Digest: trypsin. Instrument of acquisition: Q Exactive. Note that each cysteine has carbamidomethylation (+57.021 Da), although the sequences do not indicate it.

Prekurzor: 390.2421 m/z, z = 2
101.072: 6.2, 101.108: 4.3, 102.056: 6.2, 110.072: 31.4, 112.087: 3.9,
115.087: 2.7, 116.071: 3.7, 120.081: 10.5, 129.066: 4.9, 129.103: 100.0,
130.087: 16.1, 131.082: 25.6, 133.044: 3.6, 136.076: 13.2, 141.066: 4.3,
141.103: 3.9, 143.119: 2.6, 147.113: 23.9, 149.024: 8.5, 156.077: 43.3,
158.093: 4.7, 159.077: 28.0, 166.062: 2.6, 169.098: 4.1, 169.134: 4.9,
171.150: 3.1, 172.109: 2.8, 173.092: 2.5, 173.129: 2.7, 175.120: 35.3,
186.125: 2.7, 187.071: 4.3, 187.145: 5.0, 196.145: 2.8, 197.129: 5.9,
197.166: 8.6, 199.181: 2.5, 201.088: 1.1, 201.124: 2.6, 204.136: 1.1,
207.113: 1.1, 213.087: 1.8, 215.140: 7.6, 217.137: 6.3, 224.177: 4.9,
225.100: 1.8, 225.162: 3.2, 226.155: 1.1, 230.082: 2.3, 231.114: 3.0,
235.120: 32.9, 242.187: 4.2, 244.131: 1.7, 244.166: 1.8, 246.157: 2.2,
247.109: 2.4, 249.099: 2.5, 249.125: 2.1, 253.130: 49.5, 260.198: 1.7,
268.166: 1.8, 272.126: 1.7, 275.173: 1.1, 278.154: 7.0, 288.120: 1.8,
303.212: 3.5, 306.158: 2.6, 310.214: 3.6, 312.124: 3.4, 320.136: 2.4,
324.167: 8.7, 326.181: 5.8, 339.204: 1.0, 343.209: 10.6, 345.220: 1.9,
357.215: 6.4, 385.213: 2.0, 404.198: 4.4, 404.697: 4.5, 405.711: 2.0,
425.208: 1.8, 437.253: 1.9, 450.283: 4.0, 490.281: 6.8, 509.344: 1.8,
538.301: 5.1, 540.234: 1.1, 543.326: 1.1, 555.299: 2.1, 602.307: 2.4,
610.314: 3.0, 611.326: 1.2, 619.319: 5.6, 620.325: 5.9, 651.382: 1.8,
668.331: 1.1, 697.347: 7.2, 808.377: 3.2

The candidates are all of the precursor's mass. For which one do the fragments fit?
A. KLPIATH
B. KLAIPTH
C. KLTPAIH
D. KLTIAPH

D fits best.

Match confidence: confident, 99%
Peak identities: 101.108: a1, 110.072: imm H, 156.077: y1, 224.177: b2-H2O, 225.162: b2-NH3, 235.120: y2-H2O, 242.187: b2, 253.130: y2, 306.158: y3-H2O, 324.167: y3, 437.253: y4, 509.344: b5-H2O, 538.301: y5, 651.382: y6